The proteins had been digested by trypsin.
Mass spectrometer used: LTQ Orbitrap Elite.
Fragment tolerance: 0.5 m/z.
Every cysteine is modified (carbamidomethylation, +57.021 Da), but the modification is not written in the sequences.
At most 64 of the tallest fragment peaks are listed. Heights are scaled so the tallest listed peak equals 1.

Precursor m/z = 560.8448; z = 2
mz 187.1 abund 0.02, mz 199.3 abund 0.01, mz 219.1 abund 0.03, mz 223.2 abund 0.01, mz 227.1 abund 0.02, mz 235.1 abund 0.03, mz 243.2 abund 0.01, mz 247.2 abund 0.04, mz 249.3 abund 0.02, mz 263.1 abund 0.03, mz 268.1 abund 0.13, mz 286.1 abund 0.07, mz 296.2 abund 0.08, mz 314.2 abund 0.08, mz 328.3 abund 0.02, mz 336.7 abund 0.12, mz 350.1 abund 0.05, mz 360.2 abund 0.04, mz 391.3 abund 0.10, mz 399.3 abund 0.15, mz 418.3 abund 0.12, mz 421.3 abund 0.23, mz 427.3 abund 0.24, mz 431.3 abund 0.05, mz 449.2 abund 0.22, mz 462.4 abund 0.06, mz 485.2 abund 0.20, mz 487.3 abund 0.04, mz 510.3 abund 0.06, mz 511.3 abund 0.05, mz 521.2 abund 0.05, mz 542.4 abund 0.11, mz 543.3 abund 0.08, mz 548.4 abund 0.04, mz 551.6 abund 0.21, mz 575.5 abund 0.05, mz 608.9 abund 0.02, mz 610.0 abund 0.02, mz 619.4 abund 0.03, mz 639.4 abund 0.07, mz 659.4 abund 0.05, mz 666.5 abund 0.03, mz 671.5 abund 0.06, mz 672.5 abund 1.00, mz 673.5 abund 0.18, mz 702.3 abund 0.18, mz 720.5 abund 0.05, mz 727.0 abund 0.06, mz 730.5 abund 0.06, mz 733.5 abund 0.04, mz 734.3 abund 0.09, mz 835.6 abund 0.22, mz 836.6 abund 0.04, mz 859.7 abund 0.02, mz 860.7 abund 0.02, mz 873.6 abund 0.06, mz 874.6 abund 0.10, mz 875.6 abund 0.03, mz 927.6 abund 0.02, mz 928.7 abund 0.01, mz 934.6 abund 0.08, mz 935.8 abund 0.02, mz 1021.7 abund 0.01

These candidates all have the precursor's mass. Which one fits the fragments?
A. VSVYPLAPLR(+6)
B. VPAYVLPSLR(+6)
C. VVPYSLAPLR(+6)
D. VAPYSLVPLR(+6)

A; VSVYPLAPLR(+6).

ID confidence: 99%
What each peak is:
672.5  y6
421.3  a4
835.6  y7
449.2  b4
551.6  precursor-H2O^2
673.5  y6 isotope
268.1  b3-H2O
336.7  y6^2
418.3  y7^2
391.3  y3
934.6  y8
286.1  b3
730.5  b7
462.4  y4
431.3  b4-H2O
659.4  b6
575.5  y5
836.6  y7 isotope
935.8  y8 isotope